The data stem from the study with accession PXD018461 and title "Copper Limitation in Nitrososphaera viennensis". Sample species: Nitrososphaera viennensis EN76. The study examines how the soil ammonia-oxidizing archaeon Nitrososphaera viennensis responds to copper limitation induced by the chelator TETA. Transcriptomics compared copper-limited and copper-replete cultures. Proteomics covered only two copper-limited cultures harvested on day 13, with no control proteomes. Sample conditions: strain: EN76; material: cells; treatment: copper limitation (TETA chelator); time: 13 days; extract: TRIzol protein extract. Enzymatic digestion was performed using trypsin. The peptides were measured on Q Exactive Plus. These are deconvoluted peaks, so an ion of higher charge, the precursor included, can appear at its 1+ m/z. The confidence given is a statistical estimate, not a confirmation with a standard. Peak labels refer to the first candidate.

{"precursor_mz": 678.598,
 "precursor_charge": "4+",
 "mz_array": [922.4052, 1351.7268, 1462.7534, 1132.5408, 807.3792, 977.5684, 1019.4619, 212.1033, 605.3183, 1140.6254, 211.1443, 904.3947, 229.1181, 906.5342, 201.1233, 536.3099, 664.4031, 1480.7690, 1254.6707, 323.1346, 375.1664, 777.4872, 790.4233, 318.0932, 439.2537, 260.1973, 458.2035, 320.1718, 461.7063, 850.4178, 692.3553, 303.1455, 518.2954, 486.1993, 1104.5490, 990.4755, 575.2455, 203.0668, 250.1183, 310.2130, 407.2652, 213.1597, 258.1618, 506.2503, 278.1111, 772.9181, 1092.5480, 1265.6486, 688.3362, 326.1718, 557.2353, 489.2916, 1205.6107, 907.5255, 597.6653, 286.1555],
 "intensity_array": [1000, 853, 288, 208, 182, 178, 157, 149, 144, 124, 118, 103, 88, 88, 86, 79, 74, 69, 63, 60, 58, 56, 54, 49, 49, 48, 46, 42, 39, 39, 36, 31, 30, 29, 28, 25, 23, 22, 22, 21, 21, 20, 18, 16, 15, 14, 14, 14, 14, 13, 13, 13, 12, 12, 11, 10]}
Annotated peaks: [(260.1973, "y2"), (407.2652, "y3"), (536.3099, "y4"), (664.4031, "y5"), (777.4872, "y6"), (906.5342, "y7"), (977.5684, "y8"), (489.2916, "y8^2"), (1140.6254, "y9"), (1254.6707, "y10"), (1351.7268, "y11"), (1480.7690, "y12"), (790.4233, "y13^2"), (320.1718, "b2"), (506.2503, "b3"), (605.3183, "b4"), (692.3553, "b5"), (807.3792, "b6"), (922.4052, "b7"), (461.7063, "b7^2"), (1019.4619, "b8"), (1132.5408, "b9"), (518.2954, "y4-18"), (1462.7534, "y12-18"), (1265.6486, "y21-18^2"), (303.1455, "b2-17"), (904.3947, "b7-18"), (1104.5490, "a9"), (201.1233, "int(VE-28)"), (203.0668, "int(SD)"), (211.1443, "int(PL)"), (212.1033, "int(PN)"), (213.1597, "int(LV)"), (229.1181, "int(VE)"), (250.1183, "int(NY-28)"), (258.1618, "int(WV-28)"), (278.1111, "int(NY)"), (286.1555, "int(WV)"), (310.2130, "int(PLV)"), (318.0932, "int(SDD)"), (326.1718, "int(DPL)"), (375.1664, "int(PNY)"), (439.2537, "int(PLVE)"), (575.2455, "int(PNYAE)")]
Leading candidate: YRWVSDDPLVEPNYAEIKEFLK
P(correct): 99%
Also possible: nothing close
Modifications: none | Theoretical neutral mass: 2710.3643 Da | Share of listed intensity explained: 94% | Cleavages seen: 19 of 21 | Protein: Alkyl hydroperoxide reductase (NVIE_013750, A0A060HG58) | Protein positions: 148-169 | Residues the ladder does not order: Y1-R2, L21-K22